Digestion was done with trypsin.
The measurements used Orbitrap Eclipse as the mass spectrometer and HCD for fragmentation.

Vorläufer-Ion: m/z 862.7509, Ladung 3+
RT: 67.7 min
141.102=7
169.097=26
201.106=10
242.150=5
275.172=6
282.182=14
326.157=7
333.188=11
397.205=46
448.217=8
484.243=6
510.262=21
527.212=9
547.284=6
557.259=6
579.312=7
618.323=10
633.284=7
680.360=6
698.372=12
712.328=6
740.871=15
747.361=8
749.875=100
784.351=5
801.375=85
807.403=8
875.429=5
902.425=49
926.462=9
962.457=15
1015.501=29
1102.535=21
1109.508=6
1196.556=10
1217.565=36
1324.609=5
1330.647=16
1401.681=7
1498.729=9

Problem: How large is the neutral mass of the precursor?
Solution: The expression (m/z − 1.00728) × 3 evaluates to 2585.231 Da.

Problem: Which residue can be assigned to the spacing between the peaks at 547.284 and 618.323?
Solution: The distance between the peaks is 71.039, which fits the residue mass of alanine (A), 71.037.

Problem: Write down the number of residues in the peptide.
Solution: The peptide is 25 residues long.

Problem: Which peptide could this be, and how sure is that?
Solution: GALADEPPSLDPVQSFSQEAVDTGR
Reliability: very high

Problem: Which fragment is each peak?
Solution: {"b3": 242.150, "y3": 333.188, "y4": 448.217, "y5": 547.284, "b6": 557.259, "y6": 618.323, "y7": 747.361, "y8": 875.429, "y9": 962.457, "y19++": 1015.501, "y11": 1196.556, "y12": 1324.609}

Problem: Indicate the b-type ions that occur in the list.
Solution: b3 and b6.

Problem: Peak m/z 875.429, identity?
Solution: m/z 875.429 is assigned as y8, that is, the last 8 residues (QEAVDTGR), charge 1+.